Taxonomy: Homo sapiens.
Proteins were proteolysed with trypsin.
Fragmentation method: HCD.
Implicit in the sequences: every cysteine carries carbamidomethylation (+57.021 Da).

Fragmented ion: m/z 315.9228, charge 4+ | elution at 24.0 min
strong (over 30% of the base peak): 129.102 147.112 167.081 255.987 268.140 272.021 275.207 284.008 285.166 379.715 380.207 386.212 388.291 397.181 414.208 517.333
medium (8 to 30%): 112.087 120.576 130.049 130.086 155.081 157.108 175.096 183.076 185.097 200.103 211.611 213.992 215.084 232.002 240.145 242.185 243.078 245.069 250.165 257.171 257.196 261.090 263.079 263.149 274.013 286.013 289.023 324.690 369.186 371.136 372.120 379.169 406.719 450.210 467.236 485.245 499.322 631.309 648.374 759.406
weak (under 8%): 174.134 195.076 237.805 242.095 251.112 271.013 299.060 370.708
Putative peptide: RQEAQMELKK, probability 99%
Calculated monoisotopic mass: 1259.6656 Da
Error: -2.8 ppm
Intensity explained: 60%
Protein match: Factor associated with metabolism and energy (CCDC198, Q9NVL8)
Location: 163-172
Protein's organism: Homo sapiens
Neutral mass: 1259.662 Da
Fragment matches:
- imm R-NH3, 112.087
- y1-H2O, 129.102
- y1-NH3, 130.086
- y1, 147.112
- internal AQ, 200.103
- internal LK, 242.185
- internal ME-H2O, 243.078
- y4-H2O++, 250.165
- a2, 257.171
- y2-H2O, 257.196
- internal ME, 261.090
- b2-NH3, 268.140
- y2, 275.207
- b2, 285.166
- y5++, 324.690
- y6-H2O++, 379.715
- y6-NH3++, 380.207
- a3, 386.212
- y3, 388.291
- b3-NH3, 397.181
- b3, 414.208
- b4-H2O, 467.236
- b4, 485.245
- y4-H2O, 499.322
- y4, 517.333
- y5, 648.374
- y6-NH3, 759.406